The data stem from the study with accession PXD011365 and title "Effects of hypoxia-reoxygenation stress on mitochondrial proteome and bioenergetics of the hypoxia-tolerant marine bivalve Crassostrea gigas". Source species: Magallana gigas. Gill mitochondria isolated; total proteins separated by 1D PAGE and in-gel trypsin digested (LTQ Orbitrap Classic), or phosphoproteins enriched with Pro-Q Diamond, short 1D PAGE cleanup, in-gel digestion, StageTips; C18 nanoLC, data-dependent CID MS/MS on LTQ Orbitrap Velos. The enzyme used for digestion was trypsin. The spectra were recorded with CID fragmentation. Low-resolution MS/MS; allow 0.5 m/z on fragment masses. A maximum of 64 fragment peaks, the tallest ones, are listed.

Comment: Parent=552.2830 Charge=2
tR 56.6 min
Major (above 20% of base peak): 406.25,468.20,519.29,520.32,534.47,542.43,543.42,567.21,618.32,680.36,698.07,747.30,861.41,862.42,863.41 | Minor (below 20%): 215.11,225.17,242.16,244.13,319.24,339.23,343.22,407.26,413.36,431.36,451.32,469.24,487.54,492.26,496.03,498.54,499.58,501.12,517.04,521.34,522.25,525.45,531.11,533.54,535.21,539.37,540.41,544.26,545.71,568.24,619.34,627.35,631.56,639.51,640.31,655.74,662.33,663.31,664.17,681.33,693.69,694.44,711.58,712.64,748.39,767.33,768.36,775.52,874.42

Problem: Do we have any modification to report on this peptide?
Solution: No, there is none to report.

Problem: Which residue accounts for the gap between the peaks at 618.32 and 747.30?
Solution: Difference 128.98, in line with glutamate (E) (residue mass 129.04).

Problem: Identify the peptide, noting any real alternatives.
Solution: {"ELNEVLSGDK": "99%"}

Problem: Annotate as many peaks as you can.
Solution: precursor-H2O++ = 543.42, y5 = 519.29, y4 = 406.25, y6 = 618.32, b5-H2O = 567.21, b4-H2O = 468.20, b6-H2O = 680.36, y5 isotope = 520.32, y8 = 861.41, y7 = 747.30, y3 = 319.24, y8++ = 431.36, b7-H2O = 767.33, y6 isotope = 619.34, b3-H2O = 339.23, y4 isotope = 407.26, y2-H2O = 244.13, y7 isotope = 748.39, b2-H2O = 225.17, a2 = 215.11